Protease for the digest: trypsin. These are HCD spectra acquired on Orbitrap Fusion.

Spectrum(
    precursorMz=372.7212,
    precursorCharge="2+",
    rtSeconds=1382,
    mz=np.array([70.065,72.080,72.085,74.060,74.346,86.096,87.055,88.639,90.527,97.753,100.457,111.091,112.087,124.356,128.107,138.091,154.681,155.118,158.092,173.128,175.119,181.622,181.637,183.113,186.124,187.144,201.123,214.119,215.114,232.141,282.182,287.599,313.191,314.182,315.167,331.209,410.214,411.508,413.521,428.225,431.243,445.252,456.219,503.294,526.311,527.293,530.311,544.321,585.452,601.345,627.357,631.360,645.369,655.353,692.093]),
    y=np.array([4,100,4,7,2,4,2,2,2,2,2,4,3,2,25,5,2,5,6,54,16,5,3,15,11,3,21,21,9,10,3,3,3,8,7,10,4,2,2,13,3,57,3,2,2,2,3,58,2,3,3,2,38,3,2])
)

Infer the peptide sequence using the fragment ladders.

The neutral mass is 743.428 Da for the 2+ precursor at m/z 372.7212.

y ladder, starting at 19.018 for water plus a proton, read from the C-terminus:
y1 175.119: +156.101 = R
y2 232.141: +57.022 = G
y3 331.209: +99.068 = V
y4 445.252: +114.043 = N
y5 544.321: +99.069 = V
y6 645.369: +101.048 = T
From the final y ion to the whole peptide (MH+): 99.07 = V

Matched peptide: VTVNVGR. Calculated mass: 743.429 Da.

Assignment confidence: 0.99
Fragment matches:
mz,ion
72.08,imm(V)
74.06,imm(T)
87.06,imm(N)
112.09,imm(R-NH3)
158.09,y1-NH3
173.13,a2
175.12,y1
183.11,b2-H2O
186.12,internal-VN-CO
201.12,b2
214.12,internal-VN
215.11,y2-NH3
232.14,y2
282.18,b3-H2O
314.18,y3-NH3
315.17,internal-TVN
331.21,y3
428.23,y4-NH3
445.25,y4
527.29,y5-NH3
544.32,y5
627.36,y6-H2O
645.37,y6